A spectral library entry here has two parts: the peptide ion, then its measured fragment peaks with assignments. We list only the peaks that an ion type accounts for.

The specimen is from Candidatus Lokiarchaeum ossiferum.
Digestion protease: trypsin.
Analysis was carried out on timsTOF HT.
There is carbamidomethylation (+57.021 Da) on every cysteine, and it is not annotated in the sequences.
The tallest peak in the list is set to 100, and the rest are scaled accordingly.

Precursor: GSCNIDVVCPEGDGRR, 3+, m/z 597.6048
275.081	3	int. CN
287.078	6	b3-H2O
388.239	10	y3
393.701	6	y7++
401.127	3	b4-H2O
473.712	11	y8++
474.200	3	int. DVVC
504.222	2	a5
514.211	7	b5-H2O
515.196	11	b5-NH3
523.247	32	y9++
532.220	3	b5
572.778	17	y10++
578.595	4	y15+++
591.935	3	prec-NH3+++
629.242	4	b6-H2O
630.294	100	y11++
686.836	36	y12++
735.347	15	y13-NH3++
743.860	72	y13++
815.364	5	y14-NH3++
823.862	4	y14++
824.368	7	y14++ isotope
Estimated confidence: 0.99

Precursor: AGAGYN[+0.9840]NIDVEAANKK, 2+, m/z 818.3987
517.202	57	b6-H2O
531.320	58	y5
535.215	56	b6
632.227	30	b7-NH3
649.261	37	b7
660.365	31	y6
718.861	100	y13++
754.382	79	y14++
759.442	41	y7
857.428	20	y8-NH3
874.461	61	y8
877.352	58	b9
976.433	70	b10
987.544	41	y9
1101.571	27	y10
1216.608	25	y11
1230.546	31	b13-NH3
1362.634	49	y12-NH3
Estimated confidence: 0.95

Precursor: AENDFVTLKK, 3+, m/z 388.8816
315.126	14	b3
341.106	27	int. END-H2O
359.116	10	int. END
368.238	8	y6++
430.159	35	b4
482.785	26	y8++
489.339	100	y4
538.285	8	y9-H2O++
559.216	5	b5-H2O
570.395	5	y5-H2O
577.214	6	b5
588.407	65	y5
735.473	41	y6
850.497	15	y7
Estimated confidence: 0.98